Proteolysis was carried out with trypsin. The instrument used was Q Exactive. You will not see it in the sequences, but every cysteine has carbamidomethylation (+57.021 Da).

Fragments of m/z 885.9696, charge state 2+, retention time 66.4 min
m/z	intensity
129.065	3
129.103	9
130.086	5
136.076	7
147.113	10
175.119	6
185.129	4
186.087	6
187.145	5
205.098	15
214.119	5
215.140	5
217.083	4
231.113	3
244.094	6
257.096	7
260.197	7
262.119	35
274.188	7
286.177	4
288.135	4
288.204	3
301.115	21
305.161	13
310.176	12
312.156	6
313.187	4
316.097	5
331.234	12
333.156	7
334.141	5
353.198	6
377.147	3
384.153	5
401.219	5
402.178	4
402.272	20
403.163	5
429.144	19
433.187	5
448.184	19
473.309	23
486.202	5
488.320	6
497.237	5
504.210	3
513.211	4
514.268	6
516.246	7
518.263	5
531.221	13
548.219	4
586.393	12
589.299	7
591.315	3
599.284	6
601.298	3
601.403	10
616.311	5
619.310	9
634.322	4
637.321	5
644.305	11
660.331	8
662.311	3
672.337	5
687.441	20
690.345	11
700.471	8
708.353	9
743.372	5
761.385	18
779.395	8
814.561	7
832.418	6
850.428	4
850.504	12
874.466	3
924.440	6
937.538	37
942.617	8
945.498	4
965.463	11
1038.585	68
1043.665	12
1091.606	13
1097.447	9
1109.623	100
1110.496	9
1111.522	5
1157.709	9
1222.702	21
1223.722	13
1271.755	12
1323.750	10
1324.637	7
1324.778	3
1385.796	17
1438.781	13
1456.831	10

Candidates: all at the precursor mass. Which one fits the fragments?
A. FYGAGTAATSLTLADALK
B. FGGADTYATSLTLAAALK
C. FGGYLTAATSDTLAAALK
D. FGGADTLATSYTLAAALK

D, i.e. FGGADTLATSYTLAAALK. b and y ions matched in the spectrum: 3 for A, 14 for B, 9 for C and 19 for D.

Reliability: confident, 99%
Fragment matches: internal GA 129.065 | y1-18 129.103 | y1-17 130.086 | immonium Y 136.076 | y1 147.113 | internal LA 185.129 | internal GGA 186.087 | internal TL-28 187.145 | b2 205.098 | internal AAA 214.119 | internal TL 215.140 | internal DT 217.083 | internal GAD 244.094 | y2 260.197 | b3 262.119 | internal TLA 286.177 | internal GGAD 301.115 | a4 305.161 | y3 331.234 | b4 333.156 | y4 402.272 | b5 448.184 | y5 473.309 | b6-18 531.221 | y6 586.393 | a7 634.322 | b7-18 644.305 | b7 662.311 | y7 687.441 | y8 850.504 | y9 937.538 | y10 1038.585 | y11-18 1091.606 | y11 1109.623 | y12 1222.702 | y13 1323.750 | y14 1438.781
Probably mixed in: EM[Oxidation]GLTIWYTAAEDVR, charge 2, m/z 885.92; its peaks: y1 175.119 | y2 274.188 | y5 589.299 | y6 660.331 | y7 761.385 | y8 924.440 | b9 1111.522